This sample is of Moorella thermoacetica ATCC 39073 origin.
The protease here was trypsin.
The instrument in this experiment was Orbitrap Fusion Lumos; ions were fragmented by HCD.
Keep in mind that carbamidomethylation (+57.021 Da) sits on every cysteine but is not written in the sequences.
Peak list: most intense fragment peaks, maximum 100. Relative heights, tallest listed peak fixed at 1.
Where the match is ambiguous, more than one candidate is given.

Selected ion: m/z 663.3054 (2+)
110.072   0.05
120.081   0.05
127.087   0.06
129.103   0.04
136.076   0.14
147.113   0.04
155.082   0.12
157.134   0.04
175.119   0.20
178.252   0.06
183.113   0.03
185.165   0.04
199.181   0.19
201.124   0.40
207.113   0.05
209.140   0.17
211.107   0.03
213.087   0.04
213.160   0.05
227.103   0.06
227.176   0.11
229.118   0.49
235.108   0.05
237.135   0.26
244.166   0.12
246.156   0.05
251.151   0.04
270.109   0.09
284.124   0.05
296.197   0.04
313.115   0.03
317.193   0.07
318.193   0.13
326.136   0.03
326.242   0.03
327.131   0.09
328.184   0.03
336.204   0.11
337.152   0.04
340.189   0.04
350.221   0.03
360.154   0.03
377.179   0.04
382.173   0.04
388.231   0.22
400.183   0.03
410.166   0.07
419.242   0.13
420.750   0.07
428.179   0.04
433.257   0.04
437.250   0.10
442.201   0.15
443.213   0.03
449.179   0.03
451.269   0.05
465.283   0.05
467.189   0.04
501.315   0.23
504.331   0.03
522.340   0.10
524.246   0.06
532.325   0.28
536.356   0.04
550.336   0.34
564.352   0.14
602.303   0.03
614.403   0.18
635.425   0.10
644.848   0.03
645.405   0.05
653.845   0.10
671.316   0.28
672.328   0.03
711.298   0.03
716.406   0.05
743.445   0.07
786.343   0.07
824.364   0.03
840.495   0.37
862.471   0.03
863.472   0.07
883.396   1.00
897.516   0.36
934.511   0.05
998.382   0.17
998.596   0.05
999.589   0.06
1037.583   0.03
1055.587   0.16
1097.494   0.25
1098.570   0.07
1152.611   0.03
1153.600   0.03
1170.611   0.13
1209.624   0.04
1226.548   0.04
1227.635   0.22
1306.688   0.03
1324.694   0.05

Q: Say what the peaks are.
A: {"175.119": "y1", "377.179": "y3", "524.246": "y4", "671.316": "y5", "786.343": "y6", "883.396": "y7", "442.201": "y7++", "1097.494": "y9", "229.118": "b2", "328.184": "b3", "443.213": "b4", "360.154": "y3-NH3", "211.107": "b2-H2O", "201.124": "a2", "120.081": "Imm-F"}

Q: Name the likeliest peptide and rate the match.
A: VEVDPDFFSDR
Confidence: very high
Lower-ranked matches: none close
Probably co-isolated: HVVTLIPGDGTGPELIAAAR [z=3] - b2 237.135, y2 246.156, y3 317.193, b3 336.204, y4 388.231, b4 437.250, y5 501.315, b5 550.336, y6 614.403, y7 743.445, y8 840.495, y9 897.516, y11 1055.587, y12 1170.611, y13 1227.635, y14 1324.694